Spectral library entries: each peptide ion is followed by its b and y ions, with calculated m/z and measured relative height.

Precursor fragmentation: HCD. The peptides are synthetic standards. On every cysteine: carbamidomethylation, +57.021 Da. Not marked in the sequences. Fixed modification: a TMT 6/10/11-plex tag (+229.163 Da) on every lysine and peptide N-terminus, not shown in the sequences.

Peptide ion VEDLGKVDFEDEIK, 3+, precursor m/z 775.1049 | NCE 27
573.308 (I=25) [b3]
657.887 (I=100) [b8^2]
853.456 (I=50) [b11^2]
876.003 (I=50) [y11^2]
1009.540 (I=50) [y6]

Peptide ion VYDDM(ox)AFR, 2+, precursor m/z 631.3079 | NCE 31
175.119 (I=32) [y1]
322.187 (I=3) [y2]
329.239 (I=30) [b1]
393.224 (I=6) [y3]
492.302 (I=9) [b2]
540.260 (I=33) [y4]
607.329 (I=65) [b3]
655.287 (I=26) [y5]
722.356 (I=100) [b4]
770.314 (I=2) [y6]
869.391 (I=30) [b5]
933.377 (I=13) [y7]
940.428 (I=17) [b6]
1087.497 (I=7) [b7]

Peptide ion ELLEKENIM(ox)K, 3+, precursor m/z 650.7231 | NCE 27
600.866 (I=67) [b6^2]
618.873 (I=33) [y6^2]
657.887 (I=67) [b7^2]
714.424 (I=100) [b4]
796.478 (I=33) [y9^2]

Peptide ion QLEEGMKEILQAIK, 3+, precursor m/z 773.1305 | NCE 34
358.229 (I=38) [b1]
376.276 (I=59) [y1]
471.313 (I=14) [b2]
489.360 (I=32) [y2]
560.397 (I=37) [y3]
600.355 (I=18) [b3]
637.863 (I=24) [b7^2]
700.966 (I=10) [y8^2]
702.384 (I=84) [b8^2]
729.398 (I=19) [b4]
758.926 (I=100) [b9^2]
766.486 (I=5) [y9^2]
786.419 (I=6) [b5]
794.997 (I=40) [y10^2]
801.540 (I=39) [y5]
815.468 (I=80) [b10^2]
859.518 (I=22) [y11^2]
879.497 (I=45) [b11^2]
915.016 (I=38) [b12^2]
917.460 (I=3) [b6]
924.039 (I=16) [y12^2]
971.558 (I=20) [b13^2]
980.581 (I=33) [y13^2]
1043.666 (I=6) [y7]

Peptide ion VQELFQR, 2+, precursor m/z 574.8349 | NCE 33
175.119 (I=100) [y1]
303.178 (I=9) [y2]
329.239 (I=57) [b1]
450.246 (I=7) [y3]
457.297 (I=20) [b2]
563.330 (I=57) [y4]
586.340 (I=97) [b3]
692.373 (I=13) [y5]
699.424 (I=78) [b4]
820.431 (I=45) [y6]
846.492 (I=49) [b5]
974.551 (I=30) [b6]

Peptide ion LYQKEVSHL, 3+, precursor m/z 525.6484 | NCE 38
132.102 (I=4) [y1]
269.161 (I=37) [y2]
343.254 (I=13) [b1]
356.193 (I=12) [y3]
455.261 (I=1) [y4]
496.321 (I=30) [b4^2]
506.318 (I=10) [b2]
560.842 (I=100) [b5^2]
610.376 (I=68) [b6^2]
616.845 (I=2) [y8^2]
634.376 (I=4) [b3]
653.892 (I=96) [b7^2]
722.422 (I=4) [b8^2]

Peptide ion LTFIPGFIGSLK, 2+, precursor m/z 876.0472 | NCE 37
343.254 (I=31) [b1]
376.276 (I=29) [y1]
444.302 (I=43) [b2]
489.360 (I=12) [y2]
524.324 (I=2) [y8^2]
576.392 (I=11) [y3]
591.370 (I=100) [b3]
633.413 (I=33) [y4]
704.454 (I=67) [b4]
746.497 (I=13) [y5]
858.529 (I=4) [b6]
893.566 (I=7) [y6]
950.587 (I=8) [y7]
1005.597 (I=5) [b7]
1047.640 (I=92) [y8]
1118.681 (I=3) [b8]
1160.724 (I=8) [y9]
1262.735 (I=1) [b10]
1307.792 (I=3) [y10]
1408.840 (I=5) [y11]

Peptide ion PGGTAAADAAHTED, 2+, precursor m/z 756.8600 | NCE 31
364.135 (I=4) [y3]
501.194 (I=33) [y4]
572.231 (I=11) [y5]
575.296 (I=70) [b11^2]
613.351 (I=5) [b5]
625.820 (I=54) [b12^2]
643.268 (I=11) [y6]
684.388 (I=10) [b6]
690.341 (I=36) [b13^2]
755.425 (I=6) [b7]
870.452 (I=38) [b8]
941.489 (I=28) [b9]
1012.526 (I=100) [b10]
1149.585 (I=5) [b11]

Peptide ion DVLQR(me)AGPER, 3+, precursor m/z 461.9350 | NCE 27
175.119 (I=100) [y1]
201.111 (I=2) [y3^2]
265.140 (I=4) [y5^2]
345.197 (I=25) [b1]
350.198 (I=4) [y6^2]
401.214 (I=6) [y3]
428.266 (I=18) [b5^2]
444.266 (I=25) [b2]
458.236 (I=19) [y4]
463.785 (I=5) [b6^2]
470.770 (I=4) [y8^2]
492.295 (I=34) [b7^2]
520.304 (I=28) [y9^2]
529.273 (I=29) [y5]
540.822 (I=6) [b8^2]
557.350 (I=19) [b3]
605.343 (I=82) [b9^2]

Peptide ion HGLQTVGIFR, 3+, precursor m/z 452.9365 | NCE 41
175.119 (I=43) [y1]
184.118 (I=44) [b1^2]
212.629 (I=16) [b2^2]
269.171 (I=5) [b3^2]
322.187 (I=14) [y2]
333.200 (I=6) [b4^2]
367.229 (I=35) [b1]
424.251 (I=100) [b2]
435.271 (I=7) [y3]
492.293 (I=63) [y4]
537.335 (I=52) [b3]
591.361 (I=24) [y5]
665.393 (I=11) [b4]
692.409 (I=18) [y6]
766.441 (I=1) [b5]
820.468 (I=4) [y7]

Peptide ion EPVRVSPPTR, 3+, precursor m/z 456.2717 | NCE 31
175.119 (I=3) [y1]
235.640 (I=1) [y4^2]
276.167 (I=1) [y2]
279.156 (I=1) [y5^2]
356.221 (I=2) [b4^2]
359.213 (I=2) [b1]
373.219 (I=1) [y3]
405.755 (I=1) [b5^2]
406.741 (I=1) [y7^2]
449.271 (I=3) [b6^2]
456.266 (I=100) [b2]
470.272 (I=2) [y4]
497.798 (I=1) [b7^2]
504.801 (I=4) [y9^2]
546.324 (I=1) [b8^2]
555.334 (I=1) [b3]
557.304 (I=2) [y5]
596.848 (I=3) [b9^2]
656.373 (I=2) [y6]
897.536 (I=1) [b6]